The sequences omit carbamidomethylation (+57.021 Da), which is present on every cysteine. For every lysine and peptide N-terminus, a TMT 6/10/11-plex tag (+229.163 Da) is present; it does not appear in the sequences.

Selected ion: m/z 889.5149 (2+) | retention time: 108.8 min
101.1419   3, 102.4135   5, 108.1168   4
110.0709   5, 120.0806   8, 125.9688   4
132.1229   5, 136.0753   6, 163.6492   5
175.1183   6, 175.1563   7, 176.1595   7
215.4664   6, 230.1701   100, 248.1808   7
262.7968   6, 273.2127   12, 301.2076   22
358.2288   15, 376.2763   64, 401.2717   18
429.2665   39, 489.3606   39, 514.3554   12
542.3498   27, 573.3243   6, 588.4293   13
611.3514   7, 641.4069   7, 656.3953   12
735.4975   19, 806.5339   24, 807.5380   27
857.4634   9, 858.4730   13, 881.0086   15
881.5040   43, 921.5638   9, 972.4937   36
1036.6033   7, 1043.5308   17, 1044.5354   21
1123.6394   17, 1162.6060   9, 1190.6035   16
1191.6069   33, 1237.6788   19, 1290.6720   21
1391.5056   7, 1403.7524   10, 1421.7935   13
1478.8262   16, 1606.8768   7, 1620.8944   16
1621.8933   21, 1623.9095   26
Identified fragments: y1 +K 376.2763; y2 +L 489.3606; y3 +V 588.4293; y4 +F 735.4975; y5 +A 806.5339; y6 +D 921.5638; b1 +A 301.2076; b2 +G 358.2288; b3 +A 429.2665; b4 +L 542.3498; b5 +N 656.3953; b7 +SN 857.4634; b8 +D 972.4937; b9 +A 1043.5308; b10 +F 1190.6035; a1 273.2127; a3 401.2717; a4 514.3554; a10 1162.6060; precursor-NH3++ 881.0086; immonium F 120.0806; cleaved tag 230.1701; b9 isotope 1044.5354
Candidates, best first:
* AGALNSNDAFVLK | 0.99
Chemical formula: C74[13C]8H134N18[15N]2O23 | Calculated monoisotopic mass: 1777.0140 Da | Precursor mass error: +0.7 ppm | Share of listed intensity explained: 59% | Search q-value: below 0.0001 | Neutral mass: 1777.015 Da

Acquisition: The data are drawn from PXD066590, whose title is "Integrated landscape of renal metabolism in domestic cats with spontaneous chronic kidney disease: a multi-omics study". The sample comes from Felis catus. Experimental condition: material: kidney medulla. Enzyme: trypsin. The peptides were measured on Orbitrap Fusion Lumos.